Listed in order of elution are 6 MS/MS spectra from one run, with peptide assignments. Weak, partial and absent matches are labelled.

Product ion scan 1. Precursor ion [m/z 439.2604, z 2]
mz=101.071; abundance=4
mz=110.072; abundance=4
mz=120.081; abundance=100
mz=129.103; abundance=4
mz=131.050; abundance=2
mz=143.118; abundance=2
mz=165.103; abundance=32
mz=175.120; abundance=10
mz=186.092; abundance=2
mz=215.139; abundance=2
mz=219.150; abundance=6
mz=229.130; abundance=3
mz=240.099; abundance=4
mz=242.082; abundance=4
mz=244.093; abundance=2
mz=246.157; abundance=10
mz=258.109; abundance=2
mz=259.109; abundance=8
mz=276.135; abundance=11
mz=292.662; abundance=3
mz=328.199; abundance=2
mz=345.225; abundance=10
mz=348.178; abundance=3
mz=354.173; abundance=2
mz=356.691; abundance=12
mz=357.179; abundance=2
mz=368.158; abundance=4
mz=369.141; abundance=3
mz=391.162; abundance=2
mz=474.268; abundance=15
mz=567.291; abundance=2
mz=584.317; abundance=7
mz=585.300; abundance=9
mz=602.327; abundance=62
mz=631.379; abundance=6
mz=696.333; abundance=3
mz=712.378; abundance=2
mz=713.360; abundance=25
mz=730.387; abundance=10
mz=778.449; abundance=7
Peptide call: not identified

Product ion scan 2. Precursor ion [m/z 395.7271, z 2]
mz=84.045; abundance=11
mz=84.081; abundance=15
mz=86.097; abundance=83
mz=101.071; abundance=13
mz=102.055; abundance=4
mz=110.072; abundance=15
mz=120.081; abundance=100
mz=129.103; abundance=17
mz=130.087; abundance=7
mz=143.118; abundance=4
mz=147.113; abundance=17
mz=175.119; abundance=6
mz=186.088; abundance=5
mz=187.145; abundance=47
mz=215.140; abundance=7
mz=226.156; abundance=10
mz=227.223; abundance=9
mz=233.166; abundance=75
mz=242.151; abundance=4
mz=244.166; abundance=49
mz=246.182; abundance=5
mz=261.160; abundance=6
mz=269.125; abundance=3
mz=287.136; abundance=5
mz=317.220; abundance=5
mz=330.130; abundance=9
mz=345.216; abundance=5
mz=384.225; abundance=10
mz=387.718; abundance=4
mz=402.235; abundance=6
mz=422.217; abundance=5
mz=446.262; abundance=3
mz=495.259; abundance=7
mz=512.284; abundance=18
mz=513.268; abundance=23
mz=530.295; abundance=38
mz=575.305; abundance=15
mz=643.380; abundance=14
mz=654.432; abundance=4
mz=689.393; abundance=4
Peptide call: FIQGTPK
Posterior probability: 0.98
Modified residues: none; Backbone bonds with an ion: 6 of 6; Species: Danio rerio
Assigned peaks: 147.11: y1 +K, 244.17: y2 +P, 345.22: y3 +T, 402.24: y4 +G, 530.30: y5 +Q, 643.38: y6 +I, 261.16: b2 +FI, 129.10: y1-H2O, 130.09: y1-NH3, 226.16: y2-H2O, 384.23: y4-H2O, 512.28: y5-H2O, 513.27: y5-NH3, 233.17: a2, 186.09: internal QG, 242.15: internal IQ, 269.13: internal QGT-H2O, 287.14: internal QGT, 84.05: imm Q-NH3, 84.08: imm K-NH3, 86.10: imm L/I, 101.07: imm Q, 120.08: imm F

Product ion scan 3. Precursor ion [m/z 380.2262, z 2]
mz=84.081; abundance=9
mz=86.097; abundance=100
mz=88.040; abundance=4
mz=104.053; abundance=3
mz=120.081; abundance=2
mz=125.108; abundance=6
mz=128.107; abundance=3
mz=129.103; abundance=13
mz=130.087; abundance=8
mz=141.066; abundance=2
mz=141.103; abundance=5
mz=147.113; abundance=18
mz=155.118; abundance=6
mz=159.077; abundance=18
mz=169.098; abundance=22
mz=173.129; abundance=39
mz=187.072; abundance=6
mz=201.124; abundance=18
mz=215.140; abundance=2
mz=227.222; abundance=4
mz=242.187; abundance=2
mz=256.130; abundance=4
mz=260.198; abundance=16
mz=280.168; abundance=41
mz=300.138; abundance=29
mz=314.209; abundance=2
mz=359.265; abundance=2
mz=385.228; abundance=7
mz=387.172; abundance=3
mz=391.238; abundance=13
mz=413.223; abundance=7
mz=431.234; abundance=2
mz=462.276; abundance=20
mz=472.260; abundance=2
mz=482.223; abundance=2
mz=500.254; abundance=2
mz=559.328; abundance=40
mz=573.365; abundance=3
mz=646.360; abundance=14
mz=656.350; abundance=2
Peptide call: LSPAMLK
Posterior probability: 0.95
Modified residues: none; Backbone bonds with an ion: 6 of 6
Assigned peaks: 147.11: y1 +K, 260.20: y2 +L, 391.24: y3 +M, 462.28: y4 +A, 559.33: y5 +P, 280.17: y5 2+, 646.36: y6 +S, 201.12: b2 +LS, 500.25: b5 +PAM, 129.10: y1-H2O, 130.09: y1-NH3, 242.19: y2-H2O, 173.13: a2, 472.26: a5, 141.10: internal PA-CO, 169.10: internal PA, 256.13: internal SPA, 300.14: internal PAM, 387.17: internal SPAM, 413.22: internal PAML, 84.08: imm K-NH3, 86.10: imm L/I, 104.05: imm M

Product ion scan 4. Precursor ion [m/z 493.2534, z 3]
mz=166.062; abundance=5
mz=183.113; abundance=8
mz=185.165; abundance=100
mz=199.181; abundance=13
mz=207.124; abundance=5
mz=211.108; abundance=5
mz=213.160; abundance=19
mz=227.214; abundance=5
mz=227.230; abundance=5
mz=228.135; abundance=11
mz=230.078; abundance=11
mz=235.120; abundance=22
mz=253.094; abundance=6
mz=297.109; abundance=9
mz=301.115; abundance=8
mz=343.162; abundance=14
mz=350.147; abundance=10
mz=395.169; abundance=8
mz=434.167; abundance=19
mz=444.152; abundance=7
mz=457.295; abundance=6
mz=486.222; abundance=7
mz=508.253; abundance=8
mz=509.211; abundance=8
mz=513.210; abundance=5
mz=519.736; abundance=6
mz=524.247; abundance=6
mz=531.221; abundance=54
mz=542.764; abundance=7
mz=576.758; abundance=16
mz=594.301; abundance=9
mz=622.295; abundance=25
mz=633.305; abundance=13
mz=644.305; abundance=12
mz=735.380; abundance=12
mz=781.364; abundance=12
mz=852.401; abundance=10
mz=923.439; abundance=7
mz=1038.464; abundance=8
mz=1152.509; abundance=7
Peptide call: no confident match

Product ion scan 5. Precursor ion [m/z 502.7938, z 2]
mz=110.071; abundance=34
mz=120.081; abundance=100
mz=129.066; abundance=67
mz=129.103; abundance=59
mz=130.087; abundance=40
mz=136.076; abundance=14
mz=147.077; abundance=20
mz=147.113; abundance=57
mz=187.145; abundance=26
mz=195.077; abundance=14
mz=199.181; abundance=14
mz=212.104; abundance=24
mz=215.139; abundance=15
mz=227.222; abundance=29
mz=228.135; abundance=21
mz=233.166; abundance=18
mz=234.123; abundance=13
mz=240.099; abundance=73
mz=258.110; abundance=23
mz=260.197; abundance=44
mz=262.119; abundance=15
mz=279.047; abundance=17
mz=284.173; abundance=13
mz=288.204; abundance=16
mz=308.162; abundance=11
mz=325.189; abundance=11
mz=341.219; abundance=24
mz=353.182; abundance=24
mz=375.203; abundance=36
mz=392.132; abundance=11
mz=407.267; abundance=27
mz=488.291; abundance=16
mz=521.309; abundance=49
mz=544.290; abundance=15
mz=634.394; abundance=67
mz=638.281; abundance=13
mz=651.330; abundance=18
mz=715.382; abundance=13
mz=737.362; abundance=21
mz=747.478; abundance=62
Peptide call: EQLLNFLK
Posterior probability: 0.98
Modified residues: none; Backbone bonds with an ion: 6 of 7; Species: Danio rerio
Assigned peaks: 147.11: y1 +K, 260.20: y2 +L, 407.27: y3 +F, 521.31: y4 +N, 634.39: y5 +L, 747.48: y6 +L, 258.11: b2 +EQ, 129.10: y1-H2O, 130.09: y1-NH3, 240.10: b2-H2O, 353.18: b3-H2O, 228.14: internal LN, 234.12: internal NF-CO, 262.12: internal NF, 341.22: internal LLN, 375.20: internal LNF, 488.29: internal LLNF, 120.08: imm F

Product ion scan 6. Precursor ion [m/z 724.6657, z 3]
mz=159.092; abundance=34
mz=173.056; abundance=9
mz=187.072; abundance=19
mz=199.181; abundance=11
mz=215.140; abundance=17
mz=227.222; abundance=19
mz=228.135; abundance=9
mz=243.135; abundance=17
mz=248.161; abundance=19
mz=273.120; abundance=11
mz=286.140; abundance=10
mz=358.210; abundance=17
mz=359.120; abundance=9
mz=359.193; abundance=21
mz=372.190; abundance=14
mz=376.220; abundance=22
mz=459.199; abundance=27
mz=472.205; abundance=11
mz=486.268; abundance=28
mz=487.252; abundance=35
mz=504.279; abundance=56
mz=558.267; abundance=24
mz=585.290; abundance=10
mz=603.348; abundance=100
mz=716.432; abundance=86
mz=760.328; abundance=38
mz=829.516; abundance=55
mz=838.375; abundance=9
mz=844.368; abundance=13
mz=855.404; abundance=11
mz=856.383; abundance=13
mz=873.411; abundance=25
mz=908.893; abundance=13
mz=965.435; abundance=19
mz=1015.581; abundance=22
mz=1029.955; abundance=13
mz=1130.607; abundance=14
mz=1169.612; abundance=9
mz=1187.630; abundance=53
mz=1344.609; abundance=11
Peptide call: no reliable match
Seems to contain ions of: WSNAVSDILGDGELLVQQTK (3+, m/z 725.04): 248.16: y2, 376.22: y3, 459.20: b4, 504.28: y4, 558.27: b5, 603.35: y5, 716.43: y6, 760.33: b7, 829.52: y7, 873.41: b8, 1015.58: y9, 1130.61: y10, 1187.63: y11, 1344.61: b13

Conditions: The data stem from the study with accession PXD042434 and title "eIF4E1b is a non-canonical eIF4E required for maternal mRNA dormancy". Species sampled: Danio rerio. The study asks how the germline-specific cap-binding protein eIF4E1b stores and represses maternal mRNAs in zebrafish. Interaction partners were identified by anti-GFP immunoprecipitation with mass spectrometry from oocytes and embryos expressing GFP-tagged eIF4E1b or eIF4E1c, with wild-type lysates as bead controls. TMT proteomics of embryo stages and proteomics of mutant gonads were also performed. Protease for the digest: trypsin. Precursors were fragmented using HCD.